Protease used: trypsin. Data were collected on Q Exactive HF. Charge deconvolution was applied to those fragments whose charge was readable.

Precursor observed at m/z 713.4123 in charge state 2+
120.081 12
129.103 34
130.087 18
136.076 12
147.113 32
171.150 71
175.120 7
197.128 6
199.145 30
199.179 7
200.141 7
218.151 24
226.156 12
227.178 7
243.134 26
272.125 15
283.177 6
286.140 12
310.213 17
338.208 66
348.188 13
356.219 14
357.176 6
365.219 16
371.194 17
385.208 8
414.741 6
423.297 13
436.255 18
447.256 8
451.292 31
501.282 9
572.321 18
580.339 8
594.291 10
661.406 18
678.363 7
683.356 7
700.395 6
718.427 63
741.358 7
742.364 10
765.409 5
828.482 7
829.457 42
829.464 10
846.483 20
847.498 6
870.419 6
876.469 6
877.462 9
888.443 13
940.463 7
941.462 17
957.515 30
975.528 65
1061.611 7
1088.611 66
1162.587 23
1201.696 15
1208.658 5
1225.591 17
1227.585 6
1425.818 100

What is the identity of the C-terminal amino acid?
K, lysine.

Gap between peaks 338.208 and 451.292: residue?
That is a gap of 113.084, so it matches leucine or isoleucine (L/I) (residue mass 113.084).

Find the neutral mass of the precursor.
1424.810 Da, which is the difference m/z − 1.00728 multiplied by 2.

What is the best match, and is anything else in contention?
(-17.03)-QIILEQGPKAFAK, high, 90%

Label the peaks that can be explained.
  147.113 y1
  218.151 y2
  365.219 y3
  436.255 y4
  661.406 y6
  718.427 y7
  846.483 y8
  975.528 y9
  1088.611 y10
  1201.696 y11
  338.208 b3
  451.292 b4
  580.339 b5
  765.409 b7
  1061.611 b10
  1208.658 b11
  129.103 y1-H2O
  130.087 y1-NH3
  200.141 y2-H2O
  348.188 y3-NH3
  829.457 y8-NH3
  957.515 y9-H2O
  197.128 a2
  310.213 a3
  423.297 a4
  1425.818 parent
  226.156 PK internal
  243.134 LE internal
  283.177 GPK internal
  356.219 ILE internal
  371.194 LEQ internal
  120.081 imm F

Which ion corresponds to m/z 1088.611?
The ion y10 gives the peak at m/z 1088.611; it corresponds to the last 10 residues (LEQGPKAFAK), charge 1+.

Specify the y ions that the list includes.
y1, y2, y3, y4, y6, y7, y8, y9, y10 and y11.

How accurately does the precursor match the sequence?
The calculated m/z comes out at 713.4087, for an error of +5.1 ppm.

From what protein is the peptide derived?
Pyruvate carboxylase (SMACR_05967, A0A8S8ZUM7), residues 516 to 528.